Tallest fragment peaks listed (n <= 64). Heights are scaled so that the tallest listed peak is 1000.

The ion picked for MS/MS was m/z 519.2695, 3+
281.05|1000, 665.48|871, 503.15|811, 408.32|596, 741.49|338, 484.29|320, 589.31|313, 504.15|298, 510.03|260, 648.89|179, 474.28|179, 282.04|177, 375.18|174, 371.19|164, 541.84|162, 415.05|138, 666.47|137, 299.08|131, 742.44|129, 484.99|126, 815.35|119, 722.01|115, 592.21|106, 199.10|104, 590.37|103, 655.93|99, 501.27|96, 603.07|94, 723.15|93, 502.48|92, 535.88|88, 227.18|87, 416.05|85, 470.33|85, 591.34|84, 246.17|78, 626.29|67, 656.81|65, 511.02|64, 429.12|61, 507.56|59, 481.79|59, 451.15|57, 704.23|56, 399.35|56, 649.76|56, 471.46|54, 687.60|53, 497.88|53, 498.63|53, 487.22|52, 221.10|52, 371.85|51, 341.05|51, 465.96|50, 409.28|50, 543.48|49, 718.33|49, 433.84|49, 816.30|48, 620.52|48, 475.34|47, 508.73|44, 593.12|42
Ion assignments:
- a_2, 199.10
- b_2, 227.18
- y_2, 246.17
- b_7++, 371.19
- y_3, 375.18
- y_7++, 408.32
- y_8++, 465.96
- y_4, 474.28
- b_9++, 484.29
- b_10++, 541.84
- y_5, 589.31
- y_5 13C, 590.37
- b_6, 626.29
- b_12++, 655.93
- y_12++, 665.48
- y_6, 718.33
- y_13++, 722.01
- b_7, 741.49
- b_7 13C, 742.44
- y_7, 815.35
- y_7 13C, 816.30
Peptide: LLGRGEDPEDVEAR
Confidence: 0.99
Theoretical neutral mass: 1554.7638 Da
Backbone bonds with an ion: 9 of 13
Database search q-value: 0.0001
Precursor neutral mass: 1554.787 Da
Stretches of unproven order: G3-E6, A13-R14

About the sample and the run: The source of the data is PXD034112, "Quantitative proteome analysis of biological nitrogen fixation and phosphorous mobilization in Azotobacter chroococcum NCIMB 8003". Label-free quantitative proteomics of the free-living diazotroph Azotobacter chroococcum grown under nitrogen-fixing (diazotrophic) and/or phosphorus-mobilizing conditions. Cells were sampled at matched growth and consumption rates to compare proteome changes between conditions. The dataset was later reanalysed to test how statistical methods affect functional enrichment. Conditions of this sample: organism: Azotobacter chroococcum; strain: NCIMB 8003; material: cells. The digestion used trypsin. Fragmentation: CID; instrument: Orbitrap Fusion. Fragment tolerance: 0.5 m/z.